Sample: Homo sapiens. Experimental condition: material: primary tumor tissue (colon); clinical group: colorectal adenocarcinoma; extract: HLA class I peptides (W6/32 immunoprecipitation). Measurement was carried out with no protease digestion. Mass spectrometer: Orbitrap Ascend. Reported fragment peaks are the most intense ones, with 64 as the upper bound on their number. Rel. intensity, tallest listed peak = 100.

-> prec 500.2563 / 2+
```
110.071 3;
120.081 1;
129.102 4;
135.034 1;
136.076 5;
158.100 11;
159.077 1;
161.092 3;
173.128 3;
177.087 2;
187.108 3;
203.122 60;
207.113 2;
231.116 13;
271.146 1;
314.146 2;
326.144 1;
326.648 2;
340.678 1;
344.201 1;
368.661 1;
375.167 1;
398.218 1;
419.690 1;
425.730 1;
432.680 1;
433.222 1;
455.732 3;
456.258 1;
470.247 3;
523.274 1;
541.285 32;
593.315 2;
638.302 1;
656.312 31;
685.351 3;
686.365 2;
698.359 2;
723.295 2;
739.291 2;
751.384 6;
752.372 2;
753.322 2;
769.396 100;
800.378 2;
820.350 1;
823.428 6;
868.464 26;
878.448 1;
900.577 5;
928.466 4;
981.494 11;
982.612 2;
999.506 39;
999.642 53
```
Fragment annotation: y2 at 177.09, y3 at 314.15, y4 at 470.25, y5 at 541.29, y5++ at 271.15, y6 at 656.31, y7 at 769.40, y8 at 868.46, b2 at 231.12, b3 at 344.20, b6 at 686.37, b7 at 823.43, b8++ at 455.73, y2-H2O at 159.08, y5-H2O at 523.27, y6-H2O at 638.30, y7-H2O at 751.38, y7-NH3 at 752.37, y8-H2O++ at 425.73, a2 at 203.12, precursor at 999.51, internal LDAR at 456.26, imm H at 110.07
Sequence: MVLDARHSA [99%]
Modifications: none | Theoretical neutral mass: 998.4967 Da | Precursor mass error: +1.3 ppm | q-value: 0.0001 | Taxon: Homo sapiens | Neutral mass: 998.498 Da